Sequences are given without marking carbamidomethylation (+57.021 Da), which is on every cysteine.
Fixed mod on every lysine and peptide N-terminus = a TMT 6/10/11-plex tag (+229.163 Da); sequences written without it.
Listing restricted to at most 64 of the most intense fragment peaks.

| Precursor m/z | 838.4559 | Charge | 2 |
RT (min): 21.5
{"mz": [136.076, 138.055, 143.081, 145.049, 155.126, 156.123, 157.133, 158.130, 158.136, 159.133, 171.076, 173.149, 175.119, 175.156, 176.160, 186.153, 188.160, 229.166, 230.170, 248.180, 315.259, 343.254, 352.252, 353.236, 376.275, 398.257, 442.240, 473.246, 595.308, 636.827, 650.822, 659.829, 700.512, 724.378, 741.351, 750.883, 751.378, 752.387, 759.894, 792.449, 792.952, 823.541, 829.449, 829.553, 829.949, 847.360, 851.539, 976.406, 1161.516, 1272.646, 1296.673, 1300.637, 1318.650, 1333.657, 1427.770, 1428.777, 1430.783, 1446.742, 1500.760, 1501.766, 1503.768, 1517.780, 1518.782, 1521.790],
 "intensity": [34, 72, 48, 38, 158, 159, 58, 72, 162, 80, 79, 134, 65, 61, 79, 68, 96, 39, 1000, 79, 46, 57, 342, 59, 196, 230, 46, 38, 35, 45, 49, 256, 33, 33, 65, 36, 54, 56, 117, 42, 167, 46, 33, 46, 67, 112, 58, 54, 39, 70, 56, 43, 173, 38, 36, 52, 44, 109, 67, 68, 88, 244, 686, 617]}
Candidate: LKECCEK and a sodium ion in place of a proton (+21.982 Da), position not fixed by the fragments, less likely, 35%
What each peak is:
230.170 → whole tag
315.259 → a1
343.254 → b1
376.275 → y1
650.822 → b6^2
700.512 → b2
829.449 → parent-H2O^2
829.553 → b3
829.949 → parent-NH3^2
847.360 → y4
976.406 → y5
1272.646 → a6
1300.637 → b6
1333.657 → y6

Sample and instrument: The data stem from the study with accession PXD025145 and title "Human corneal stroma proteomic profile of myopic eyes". Sample species: Homo sapiens. The sample: run type: fraction series; material: corneal stroma tissue (surgical lenticule); clinical group: myopia; tmt channels: low myopia (3 pools) and high myopia (3 pools); fraction: fraction 8. The digestion used trypsin. Tandem mass spectra were obtained on Q Exactive by means of HCD fragmentation.